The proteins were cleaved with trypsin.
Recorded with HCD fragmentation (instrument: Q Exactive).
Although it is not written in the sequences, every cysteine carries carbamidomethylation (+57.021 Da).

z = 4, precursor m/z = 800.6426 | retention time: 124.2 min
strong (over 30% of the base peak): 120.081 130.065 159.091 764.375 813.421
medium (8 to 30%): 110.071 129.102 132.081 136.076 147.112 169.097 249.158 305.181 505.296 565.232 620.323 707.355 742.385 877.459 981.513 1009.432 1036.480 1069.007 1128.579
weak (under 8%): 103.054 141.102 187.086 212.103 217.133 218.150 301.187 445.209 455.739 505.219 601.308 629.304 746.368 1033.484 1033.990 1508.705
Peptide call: YIQSHLAPAFPNSEHPFEAWLGSDSLSAK (near certain, 99%)
Elemental formula: C147H211N37O44
Theoretical neutral mass: 3198.5411 Da
Intensity explained: 87%
Measured neutral mass: 3198.541 Da
Order not fixed by the main ion series: Y1-H5, P11-E18, S25-L26
Annotated peaks: 159.091 W immonium | 764.375 y8 | 120.081 F immonium | 813.421 b7 | 305.181 y3 | 136.076 Y immonium | 877.459 y9 | 707.355 y7 | 742.385 b6 | 110.071 H immonium | 249.158 a2 | 981.513 b9 | 169.097 int AP | 1069.007 b19(2+) | 505.296 y5 | 565.232 int PNSEH | 1036.480 y19(2+) | 147.112 y1 | 129.102 y1-H2O | 1128.579 b10 | 620.323 y6 | 1033.990 b18(2+) isotope | 218.150 y2 | 601.308 a5 | 629.304 b5 | 455.739 b8(2+) | 445.209 int PFEA | 746.368 y8-H2O | 212.103 int PN | 141.102 int AP-CO | 1033.484 b18(2+)